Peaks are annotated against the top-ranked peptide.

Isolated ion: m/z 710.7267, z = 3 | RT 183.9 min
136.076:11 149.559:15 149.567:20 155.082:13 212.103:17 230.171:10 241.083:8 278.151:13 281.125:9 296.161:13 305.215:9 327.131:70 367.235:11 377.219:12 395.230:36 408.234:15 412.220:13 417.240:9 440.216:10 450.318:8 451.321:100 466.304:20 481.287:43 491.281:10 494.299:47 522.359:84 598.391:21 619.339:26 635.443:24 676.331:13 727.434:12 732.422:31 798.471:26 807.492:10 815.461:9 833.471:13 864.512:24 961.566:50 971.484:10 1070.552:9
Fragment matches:
305.215,cleaved tag
451.321,y1
491.281,b2
598.391,y2
619.339,b3
727.434,y3
732.422,b4
798.471,y4
815.461,b5-H2O
833.471,b5
Top candidate: [TMTpro]-ADQLTEEQIAEFK[TMTpro] (confident)
Mods: a TMTpro tag on the N-terminus and a TMTpro tag on K13
Theoretical neutral mass: 2129.1501 Da
Precursor mass error: +3.8 ppm
Explained intensity: 28%
Precursor neutral mass: 2129.158 Da
Residues whose order the peaks leave open: A1-D2, E6-I9

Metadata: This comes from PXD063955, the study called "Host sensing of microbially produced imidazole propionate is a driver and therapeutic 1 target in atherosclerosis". The analysed material came from Mus musculus. The digesting enzyme was trypsin. Acquired on Orbitrap Fusion with HCD.